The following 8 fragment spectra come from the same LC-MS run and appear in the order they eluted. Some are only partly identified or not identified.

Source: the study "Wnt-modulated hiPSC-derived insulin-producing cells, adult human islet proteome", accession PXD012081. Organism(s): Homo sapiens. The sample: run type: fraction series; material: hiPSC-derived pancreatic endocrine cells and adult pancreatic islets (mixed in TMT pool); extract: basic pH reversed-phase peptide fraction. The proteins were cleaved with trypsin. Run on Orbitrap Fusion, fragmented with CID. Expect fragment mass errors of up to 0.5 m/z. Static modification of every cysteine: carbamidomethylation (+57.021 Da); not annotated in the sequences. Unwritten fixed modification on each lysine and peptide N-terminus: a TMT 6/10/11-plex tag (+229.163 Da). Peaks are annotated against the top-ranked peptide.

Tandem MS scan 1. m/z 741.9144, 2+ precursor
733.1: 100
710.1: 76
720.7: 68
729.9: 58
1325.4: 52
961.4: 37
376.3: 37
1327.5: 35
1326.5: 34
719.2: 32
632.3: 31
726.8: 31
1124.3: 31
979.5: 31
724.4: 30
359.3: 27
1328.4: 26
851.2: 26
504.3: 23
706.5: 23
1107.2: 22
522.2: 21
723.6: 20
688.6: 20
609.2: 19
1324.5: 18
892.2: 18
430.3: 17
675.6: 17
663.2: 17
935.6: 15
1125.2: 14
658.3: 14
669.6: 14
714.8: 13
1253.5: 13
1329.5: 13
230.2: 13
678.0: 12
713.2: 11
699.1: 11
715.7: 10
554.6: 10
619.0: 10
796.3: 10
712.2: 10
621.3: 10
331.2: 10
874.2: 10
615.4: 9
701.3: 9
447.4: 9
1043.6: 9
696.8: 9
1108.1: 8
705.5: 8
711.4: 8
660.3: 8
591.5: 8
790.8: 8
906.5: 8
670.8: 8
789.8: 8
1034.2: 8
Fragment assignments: 376.3 [y_1] | 504.3 [y_2] | 632.3 [y_3] | 874.2 [y_5] | 961.4 [y_6] | 1124.3 [y_7] | 522.2 [b_2] | 609.2 [b_3] | 851.2 [b_5] | 979.5 [b_6] | 615.4 [y_3-NH3] | 331.2 [a_1] | 359.3 [b_1 or y_1-NH3] | 733.1 [precursor-H2O 2+] | 1125.2 [y_7 13C]
Ranked matches:
1) EYSEIQQK 99%
Molecular formula: C60[13C]8H109N13[15N]2O21
Monoisotopic mass: 1481.8132 Da
Mass error: +0.7 ppm
Bond coverage: 6 of 7
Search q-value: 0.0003
Protein match: TBC1 domain family member 16 (TBC1D16, Q8TBP0)
Protein positions: 461-468
Organism: Homo sapiens
Neutral mass: 1481.814 Da
Order not shown by the fragments: E4-I5

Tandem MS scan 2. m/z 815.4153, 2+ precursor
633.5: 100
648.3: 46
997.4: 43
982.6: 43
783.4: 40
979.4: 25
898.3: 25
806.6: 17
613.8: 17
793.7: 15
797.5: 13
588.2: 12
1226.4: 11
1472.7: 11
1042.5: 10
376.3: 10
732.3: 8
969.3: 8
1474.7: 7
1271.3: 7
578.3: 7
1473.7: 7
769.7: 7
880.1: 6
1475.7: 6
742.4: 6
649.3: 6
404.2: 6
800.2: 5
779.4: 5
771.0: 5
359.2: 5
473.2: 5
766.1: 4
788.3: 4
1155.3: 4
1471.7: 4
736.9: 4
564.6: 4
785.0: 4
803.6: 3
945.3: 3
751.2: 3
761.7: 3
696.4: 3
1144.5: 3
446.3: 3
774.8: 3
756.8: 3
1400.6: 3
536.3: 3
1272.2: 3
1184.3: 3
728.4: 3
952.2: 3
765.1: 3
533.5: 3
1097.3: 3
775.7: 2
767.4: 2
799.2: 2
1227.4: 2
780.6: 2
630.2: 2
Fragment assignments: 376.3 [y_1] | 536.3 [y_2] | 633.5 [y_3] | 732.3 [y_4] | 982.6 [y_6] | 446.3 [b_2] | 648.3 [b_4] | 898.3 [b_6] | 997.4 [b_7] | 630.2 [b_4-H2O] | 979.4 [b_7-H2O] | 1226.4 [a_9] | 806.6 [precursor-H2O 2+] | 649.3 [b_4 13C]
Ranked matches:
1) ESSDYSVPCK 99%
Molecular formula: C64[13C]8H114N14[15N]2O24S
Monoisotopic mass: 1628.8122 Da
Mass error: +2.4 ppm
Bond coverage: 6 of 9
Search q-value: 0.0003
Protein match: Serine-protein kinase ATM (ATM, Q13315)
Protein positions: 376-385
Organism: Homo sapiens
Neutral mass: 1628.816 Da
Order not shown by the fragments: E1-S2, S3-D4, Y5-S6

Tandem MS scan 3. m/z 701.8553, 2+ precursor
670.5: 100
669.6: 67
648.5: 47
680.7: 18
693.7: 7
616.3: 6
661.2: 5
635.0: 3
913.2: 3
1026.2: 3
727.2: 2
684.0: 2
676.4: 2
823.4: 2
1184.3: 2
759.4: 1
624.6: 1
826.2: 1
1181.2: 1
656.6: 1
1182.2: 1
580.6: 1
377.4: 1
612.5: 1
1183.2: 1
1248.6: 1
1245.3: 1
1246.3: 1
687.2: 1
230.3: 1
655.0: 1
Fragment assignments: 727.2 [y_6] | 913.2 [y_8] | 1026.2 [y_9] | 823.4 [b_5] | 648.5 [a_4] | 693.7 [precursor-NH3 2+]
Ranked matches:
1) M(ox)LSVFSTCGR 90%
Molecular formula: C56[13C]4H100N15[15N]O18S2
Monoisotopic mass: 1401.6947 Da
Mass error: +0.9 ppm
Bond coverage: 4 of 9
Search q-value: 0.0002
Protein match: Protein HIRA (HIRA, P54198)
Protein positions: 756-765
Organism: Homo sapiens
Neutral mass: 1401.696 Da
Order not shown by the fragments: S3-V4, S6-R10

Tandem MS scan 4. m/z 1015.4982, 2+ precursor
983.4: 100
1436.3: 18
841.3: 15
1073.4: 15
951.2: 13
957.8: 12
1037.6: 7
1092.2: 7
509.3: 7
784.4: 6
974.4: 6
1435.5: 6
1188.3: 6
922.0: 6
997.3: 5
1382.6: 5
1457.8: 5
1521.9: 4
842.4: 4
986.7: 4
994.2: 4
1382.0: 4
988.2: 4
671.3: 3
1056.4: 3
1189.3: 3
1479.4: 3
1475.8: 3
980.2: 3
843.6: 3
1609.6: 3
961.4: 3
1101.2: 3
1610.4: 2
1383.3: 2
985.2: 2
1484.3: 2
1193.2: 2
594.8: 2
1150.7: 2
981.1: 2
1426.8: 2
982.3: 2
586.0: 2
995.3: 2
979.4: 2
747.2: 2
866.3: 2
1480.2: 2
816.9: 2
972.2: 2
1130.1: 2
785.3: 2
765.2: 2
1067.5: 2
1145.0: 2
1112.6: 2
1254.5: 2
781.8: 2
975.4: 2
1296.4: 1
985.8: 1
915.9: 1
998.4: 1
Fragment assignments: 509.3 [y_4] | 1521.9 [b_12]
Ranked matches:
1) M(ox)LTNAMEVTGLDGNYR 55%
2) MLTNAM(ox)EVTGLDGNYR 5%
3) other 40%
The peaks do not settle the modification site.
Neutral mass: 2028.982 Da

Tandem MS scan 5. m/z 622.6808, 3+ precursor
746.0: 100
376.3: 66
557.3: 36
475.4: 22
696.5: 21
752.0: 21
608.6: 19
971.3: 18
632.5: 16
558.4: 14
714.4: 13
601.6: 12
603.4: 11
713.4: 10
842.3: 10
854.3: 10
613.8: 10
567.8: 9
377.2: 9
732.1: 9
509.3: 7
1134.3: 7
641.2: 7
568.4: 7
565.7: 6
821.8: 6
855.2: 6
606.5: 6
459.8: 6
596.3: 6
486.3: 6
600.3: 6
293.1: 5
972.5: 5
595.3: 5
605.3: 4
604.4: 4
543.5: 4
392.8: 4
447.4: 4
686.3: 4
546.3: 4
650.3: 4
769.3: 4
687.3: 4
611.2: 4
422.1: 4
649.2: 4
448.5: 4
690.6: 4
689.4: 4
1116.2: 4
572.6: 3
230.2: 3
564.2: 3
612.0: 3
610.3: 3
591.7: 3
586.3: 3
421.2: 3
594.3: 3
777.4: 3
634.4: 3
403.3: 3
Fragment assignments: 376.3 [y_1] | 475.4 [y_2] | 603.4 [y_3] | 732.1 [y_4] | 600.3 [b_3] | 713.4 [b_4] | 842.3 [b_5] | 971.3 [b_6] | 486.3 [b_6 2+] | 567.8 [b_7 2+] | 632.5 [b_8 2+] | 696.5 [b_9 2+] | 746.0 [b_10 2+] | 586.3 [y_3-NH3] | 714.4 [y_4-H2O] | 377.2 [y_1 13C] | 604.4 [y_3 13C] | 972.5 [b_6 13C]
Ranked matches:
1) QELLEEYEQVK 99%
Molecular formula: C78[13C]8H138N16[15N]2O27
Monoisotopic mass: 1865.0188 Da
Mass error: +1.0 ppm
Bond coverage: 8 of 10
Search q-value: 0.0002
Protein match: Katanin p60 ATPase-containing subunit A-like 1 (KATNAL1, Q9BW62)
Protein positions: 57-67
Organism: Homo sapiens
Neutral mass: 1865.021 Da
Order not shown by the fragments: Q1-L3

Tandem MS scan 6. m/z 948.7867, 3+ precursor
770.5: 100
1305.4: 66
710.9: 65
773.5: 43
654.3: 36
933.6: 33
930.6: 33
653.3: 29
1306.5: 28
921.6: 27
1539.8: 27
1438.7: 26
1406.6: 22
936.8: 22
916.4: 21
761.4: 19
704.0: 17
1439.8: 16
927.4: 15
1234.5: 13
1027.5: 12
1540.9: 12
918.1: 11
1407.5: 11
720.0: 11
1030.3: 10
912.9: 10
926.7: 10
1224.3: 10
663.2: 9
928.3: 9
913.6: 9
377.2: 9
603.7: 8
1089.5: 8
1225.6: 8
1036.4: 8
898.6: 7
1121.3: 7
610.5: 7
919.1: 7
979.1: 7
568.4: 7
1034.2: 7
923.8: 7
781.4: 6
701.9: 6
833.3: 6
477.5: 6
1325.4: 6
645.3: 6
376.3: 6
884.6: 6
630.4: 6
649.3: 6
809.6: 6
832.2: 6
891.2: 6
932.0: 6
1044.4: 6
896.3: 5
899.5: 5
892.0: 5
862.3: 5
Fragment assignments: 377.2 [y_3] | 773.5 [y_7] | 1305.4 [y_12] | 653.3 [y_12 2+] | 1406.6 [y_13] | 704.0 [y_13 2+] | 832.2 [b_6] | 1438.7 [b_12] | 720.0 [b_12 2+] | 1539.8 [b_13] | 770.5 [b_13 2+] | 1036.4 [b_18 2+] | 1234.5 [b_22 2+] | 916.4 [y_8-NH3] | 710.9 [b_12-H2O 2+] | 761.4 [b_13-H2O 2+] | 1027.5 [b_18-H2O 2+] | 1225.6 [b_22-H2O 2+] | 630.4 [a_4] | 933.6 [y_8 or y_18 2+] | 1306.5 [y_12 13C] | 1407.5 [y_13 13C] | 1439.8 [b_12 13C] | 1540.9 [b_13 13C]
Ranked matches:
1) DPSESSFSSATLTPSSTCPSLVDSR 90%
Molecular formula: C115[13C]4H191N30[15N]O47S
Monoisotopic mass: 2843.3334 Da
Mass error: +1.7 ppm
Bond coverage: 5 of 24
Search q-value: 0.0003
Protein match: Kinesin-like protein KIF1B (KIF1B, O60333)
Protein positions: 1618-1642
Organism: Homo sapiens
Neutral mass: 2843.338 Da
Order not shown by the fragments: D1-S6, F7-L12, P14-C18, P19-V22, D23-R25

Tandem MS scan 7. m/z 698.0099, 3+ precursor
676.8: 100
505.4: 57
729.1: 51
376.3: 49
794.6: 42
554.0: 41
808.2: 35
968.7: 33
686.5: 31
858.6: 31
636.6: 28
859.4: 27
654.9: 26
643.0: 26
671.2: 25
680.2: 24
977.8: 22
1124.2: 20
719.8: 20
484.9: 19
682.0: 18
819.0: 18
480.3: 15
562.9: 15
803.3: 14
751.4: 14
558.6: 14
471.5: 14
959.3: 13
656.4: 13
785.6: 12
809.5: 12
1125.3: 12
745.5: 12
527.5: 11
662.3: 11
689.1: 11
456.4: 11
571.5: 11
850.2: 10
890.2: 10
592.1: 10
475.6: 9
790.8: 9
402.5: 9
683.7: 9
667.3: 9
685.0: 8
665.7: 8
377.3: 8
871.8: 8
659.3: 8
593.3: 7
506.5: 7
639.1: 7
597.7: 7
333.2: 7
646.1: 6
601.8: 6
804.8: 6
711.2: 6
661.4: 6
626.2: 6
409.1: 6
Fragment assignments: 376.3 [y_1] | 505.4 [y_2] | 751.4 [y_4] | 808.2 [y_5] | 968.7 [y_6] | 484.9 [y_6 2+] | 558.6 [y_7 2+] | 601.8 [y_8 2+] | 819.0 [y_12 2+] | 456.4 [b_2] | 527.5 [b_3] | 656.4 [b_4] | 562.9 [b_8 2+] | 643.0 [b_9 2+] | 729.1 [b_11 2+] | 794.6 [b_12 2+] | 554.0 [b_8-H2O 2+] | 785.6 [b_12-H2O 2+ or b_5-H2O] | 377.3 [y_1 13C] | 506.5 [y_2 13C]
Ranked matches:
1) LLAEM(ox)SSFCGDMEK 99%
Molecular formula: C83[13C]8H148N18[15N]2O29S3
Monoisotopic mass: 2091.0092 Da
Mass error: -0.6 ppm
Bond coverage: 11 of 13
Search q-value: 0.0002
Protein match: Apoptosis inhibitor 5 (API5, Q9BZZ5)
Protein positions: 289-302
Organism: Homo sapiens
Neutral mass: 2091.008 Da
Order not shown by the fragments: L1-L2, M5-S6

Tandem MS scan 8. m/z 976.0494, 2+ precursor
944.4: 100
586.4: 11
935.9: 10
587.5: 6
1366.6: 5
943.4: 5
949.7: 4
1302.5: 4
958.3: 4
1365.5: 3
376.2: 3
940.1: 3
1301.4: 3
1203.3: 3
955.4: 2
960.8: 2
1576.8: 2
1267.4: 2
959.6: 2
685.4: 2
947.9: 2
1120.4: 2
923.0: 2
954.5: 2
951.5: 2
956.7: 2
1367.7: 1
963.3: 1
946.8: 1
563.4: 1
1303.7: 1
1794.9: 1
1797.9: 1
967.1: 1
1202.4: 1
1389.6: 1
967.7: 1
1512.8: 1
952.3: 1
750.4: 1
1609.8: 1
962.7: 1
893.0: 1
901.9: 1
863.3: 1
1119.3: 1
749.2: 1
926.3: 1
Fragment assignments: 376.2 [y_1] | 586.4 [y_3] | 960.8 [y_6] | 1365.5 [b_9] | 943.4 [y_6-NH3]
Ranked matches:
1) LGYWNQQM(ox)VPIK 90%
Molecular formula: C85[13C]8H145N19[15N]2O22S
Monoisotopic mass: 1950.0803 Da
Mass error: +2.0 ppm
Bond coverage: 3 of 11
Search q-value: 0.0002
Protein match: Transcription elongation factor SPT5 (SUPT5H, O00267)
Protein positions: 247-258
Organism: Homo sapiens
Neutral mass: 1950.084 Da
Order not shown by the fragments: L1-Q6, Q7-V9, P10-I11